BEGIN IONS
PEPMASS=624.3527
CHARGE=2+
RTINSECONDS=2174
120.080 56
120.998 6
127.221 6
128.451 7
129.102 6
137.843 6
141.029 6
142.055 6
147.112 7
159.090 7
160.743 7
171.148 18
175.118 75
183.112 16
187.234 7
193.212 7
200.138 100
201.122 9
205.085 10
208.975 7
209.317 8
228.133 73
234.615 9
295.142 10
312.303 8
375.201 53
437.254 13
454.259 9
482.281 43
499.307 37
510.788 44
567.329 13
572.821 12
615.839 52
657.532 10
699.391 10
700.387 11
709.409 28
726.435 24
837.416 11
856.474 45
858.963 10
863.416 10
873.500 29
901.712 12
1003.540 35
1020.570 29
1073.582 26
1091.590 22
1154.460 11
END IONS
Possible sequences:
#1 NLFFNIPARR (prob. 99%)
PTMs: none
Elemental formula: C58H90N18O13
Calculated monoisotopic mass: 1246.6935 Da
Error: -2.1 ppm
Intensity explained: 73%
Backbone bonds with an ion: 6 of 9
Protein: DNA mismatch repair protein MutL (mutL, A5FNH2)
Location: 150-159
Protein's organism: Flavobacterium johnsoniae
Peak labels:
- 200.14: a2+
- 175.12: y1+
- 228.13: b2+
- 120.08: imm(F)
- 375.20: b3+
- 615.84: precursor-NH3++
- 856.47: y7-NH3+
- 510.79: y8++
- 482.28: y4-NH3+
- 499.31: y4+
- 1003.54: y8-NH3+
- 873.50: y7+
- 1020.57: y8+
- 709.41: y6-NH3+
- 1073.58: b9+
- 726.44: y6+
- 567.33: y9++
- 437.25: y7++
- 295.14: internal FF

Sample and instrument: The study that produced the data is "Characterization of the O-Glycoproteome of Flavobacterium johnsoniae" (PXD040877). The material is from Flavobacterium johnsoniae UW101. Sample conditions: strain: UW101; extract: SDS-PAGE gel bands, trypsin digest. Enzymatic digestion was performed using trypsin. Which instrument? Orbitrap Fusion Lumos.